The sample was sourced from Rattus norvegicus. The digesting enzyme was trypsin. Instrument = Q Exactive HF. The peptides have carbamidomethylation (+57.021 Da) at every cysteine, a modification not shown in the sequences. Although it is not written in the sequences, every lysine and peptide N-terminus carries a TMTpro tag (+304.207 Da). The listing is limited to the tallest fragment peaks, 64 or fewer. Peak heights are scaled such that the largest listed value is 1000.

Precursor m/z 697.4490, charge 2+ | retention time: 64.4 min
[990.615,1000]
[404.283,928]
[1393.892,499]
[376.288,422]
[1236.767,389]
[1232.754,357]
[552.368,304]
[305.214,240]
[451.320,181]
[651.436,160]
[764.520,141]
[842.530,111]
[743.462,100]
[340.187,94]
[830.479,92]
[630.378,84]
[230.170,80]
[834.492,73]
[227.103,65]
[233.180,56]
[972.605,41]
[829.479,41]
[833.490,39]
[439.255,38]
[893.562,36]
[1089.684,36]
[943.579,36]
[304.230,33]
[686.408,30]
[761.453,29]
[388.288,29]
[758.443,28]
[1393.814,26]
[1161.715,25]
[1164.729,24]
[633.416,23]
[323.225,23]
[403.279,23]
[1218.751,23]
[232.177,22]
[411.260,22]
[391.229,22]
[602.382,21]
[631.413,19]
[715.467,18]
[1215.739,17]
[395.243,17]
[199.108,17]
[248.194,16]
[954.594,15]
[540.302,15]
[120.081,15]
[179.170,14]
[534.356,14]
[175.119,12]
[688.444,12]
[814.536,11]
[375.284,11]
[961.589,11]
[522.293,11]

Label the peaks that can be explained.
ion	m/z
int PE-CO	199.108
int PE	227.103
whole tag	305.214
int PEL	340.187
a1	376.288
b1	404.283
int PELV	439.255
y1	451.320
y2-H2O	534.356
int PELVT	540.302
y2	552.368
a3	602.382
b3	630.378
y3	651.436
precursor-H2O^2+	688.444
a4	715.467
b4	743.462
y4	764.520
a5	814.536
b5	842.530
y5	893.562
b6	943.579
y6-H2O	972.605
y6	990.615
precursor	1393.892

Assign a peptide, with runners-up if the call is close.
VPELVTK [99%]

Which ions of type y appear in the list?
y1, y2, y3, y4, y5 and y6.